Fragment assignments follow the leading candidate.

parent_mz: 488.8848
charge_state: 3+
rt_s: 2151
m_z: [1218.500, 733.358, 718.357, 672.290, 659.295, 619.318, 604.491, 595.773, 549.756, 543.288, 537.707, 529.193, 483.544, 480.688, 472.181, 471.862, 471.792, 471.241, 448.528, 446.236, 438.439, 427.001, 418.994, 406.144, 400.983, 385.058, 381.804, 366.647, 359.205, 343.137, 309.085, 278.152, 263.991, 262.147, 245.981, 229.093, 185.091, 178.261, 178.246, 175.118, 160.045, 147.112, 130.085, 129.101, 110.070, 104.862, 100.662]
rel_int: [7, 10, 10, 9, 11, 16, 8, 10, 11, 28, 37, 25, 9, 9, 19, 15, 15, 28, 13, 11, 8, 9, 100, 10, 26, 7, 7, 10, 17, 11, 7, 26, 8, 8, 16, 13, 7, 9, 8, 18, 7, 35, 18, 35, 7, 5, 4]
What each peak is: 537.707 is b9^2+; 129.101 is y1-H2O; 147.112 is y1; 278.152 is y2; 529.193 is b9-NH3^2+; 472.181 is b8-NH3^2+; 130.085 is y1-NH3; 619.318 is y5; 343.137 is int(NNN); 549.756 is y9^2+; 733.358 is y6; 366.647 is b6^2+; 480.688 is b8^2+; 110.070 is imm(H)
Possible sequences:
#1 NDHHNNNNNLMK (prob. 99%)
Modifications: none
Chemical formula: C57H89N23O21S
Theoretical neutral mass: 1463.6324 Da
Mass error: +0.1 ppm
Bond coverage: 7 of 11
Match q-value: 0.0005

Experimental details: The protease used was trypsin. MS/MS fragmentation: HCD.